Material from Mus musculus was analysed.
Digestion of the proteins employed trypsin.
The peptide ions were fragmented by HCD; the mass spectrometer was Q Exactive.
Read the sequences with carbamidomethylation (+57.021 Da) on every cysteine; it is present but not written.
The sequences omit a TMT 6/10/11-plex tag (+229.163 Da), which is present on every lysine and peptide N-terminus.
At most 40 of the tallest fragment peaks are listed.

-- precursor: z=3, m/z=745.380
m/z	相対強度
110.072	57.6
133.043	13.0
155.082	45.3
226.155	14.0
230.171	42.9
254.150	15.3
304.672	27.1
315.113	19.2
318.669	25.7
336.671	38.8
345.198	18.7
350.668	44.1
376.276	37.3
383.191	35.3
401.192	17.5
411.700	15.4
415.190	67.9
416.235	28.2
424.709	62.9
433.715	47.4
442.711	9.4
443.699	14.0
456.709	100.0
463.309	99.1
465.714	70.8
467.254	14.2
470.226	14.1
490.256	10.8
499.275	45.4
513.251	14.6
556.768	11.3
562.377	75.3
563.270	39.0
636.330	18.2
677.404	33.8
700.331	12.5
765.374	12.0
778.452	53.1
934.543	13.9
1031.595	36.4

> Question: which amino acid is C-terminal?
K (lysine).

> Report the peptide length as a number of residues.
Its length is 16 residues.

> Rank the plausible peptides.
DAM(ox)HETLCPGVTDVSK - high, 99%

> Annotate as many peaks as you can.
456.709 is b6-H2O^2, 463.309 is y2, 562.377 is y3, 465.714 is b6^2, 415.190 is b5^2, 110.072 is immonium H, 778.452 is y5, 499.275 is b3-CH4SO, 155.082 is int. PG, 350.668 is b4^2, 230.171 is intact tag, 563.270 is b3, 376.276 is y1, 1031.595 is y8, 677.404 is y4, 416.235 is b2, 315.113 is int. CPG, 345.198 is b1, 636.330 is b4-CH4SO, 254.150 is int. PGV, 513.251 is b7-H2O^2, 470.226 is int. PGVTD, 934.543 is y7, 133.043 is immonium C(cam), 700.331 is b4, 765.374 is b5-CH4SO

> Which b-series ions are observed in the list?
b1, b2, b3, b4, b5 and b6.